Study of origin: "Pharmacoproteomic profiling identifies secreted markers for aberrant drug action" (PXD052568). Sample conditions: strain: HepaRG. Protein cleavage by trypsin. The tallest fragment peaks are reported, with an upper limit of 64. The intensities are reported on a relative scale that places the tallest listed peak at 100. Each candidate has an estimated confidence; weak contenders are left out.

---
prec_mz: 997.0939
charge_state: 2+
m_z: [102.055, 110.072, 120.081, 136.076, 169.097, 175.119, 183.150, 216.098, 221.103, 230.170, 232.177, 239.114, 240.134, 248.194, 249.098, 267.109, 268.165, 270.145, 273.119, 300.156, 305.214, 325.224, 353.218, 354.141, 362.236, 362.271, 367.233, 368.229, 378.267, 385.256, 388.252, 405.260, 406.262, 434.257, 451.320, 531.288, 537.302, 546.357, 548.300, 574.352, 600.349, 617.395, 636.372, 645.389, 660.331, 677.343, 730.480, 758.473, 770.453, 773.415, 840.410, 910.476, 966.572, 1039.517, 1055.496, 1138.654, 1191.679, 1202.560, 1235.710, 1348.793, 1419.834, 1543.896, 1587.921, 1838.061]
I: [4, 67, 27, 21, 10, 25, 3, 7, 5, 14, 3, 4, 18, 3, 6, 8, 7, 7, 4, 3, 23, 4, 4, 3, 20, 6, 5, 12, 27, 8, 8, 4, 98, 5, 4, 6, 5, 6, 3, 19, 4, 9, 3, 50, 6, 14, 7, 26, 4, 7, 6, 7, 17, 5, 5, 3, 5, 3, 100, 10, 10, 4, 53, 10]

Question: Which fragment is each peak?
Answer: internal-PA = 169.097; y1 = 175.119; internal-SQ = 216.098; internal-PAA = 240.134; internal-PVA = 268.165; internal-PAT = 270.145; whole tag = 305.214; internal-PAAI = 353.218; internal-PVAV = 367.233; y3-NH3 = 368.229; a1 = 378.267; y3 = 385.256; b1 = 406.262; internal-PATPVA = 537.302; a3 = 546.357; b3 = 574.352; y5 = 600.349; a4 = 617.395; b4 = 645.389; a5 = 730.480; b5 = 758.473; y7 = 770.453; y9 = 966.572; y11 = 1138.654; y12 = 1235.710; y13 = 1348.793; y14 = 1419.834; y16 = 1587.921

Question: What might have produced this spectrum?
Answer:
- [+304.2071]-TPAAIPATPVAVSQPIR	99%

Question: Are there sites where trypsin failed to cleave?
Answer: There are none.

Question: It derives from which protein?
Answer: Afadin (AFDN, P55196), residues 1345 to 1361.

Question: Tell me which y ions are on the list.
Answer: y1, y3, y5, y7, y9, y11, y12, y13, y14 and y16.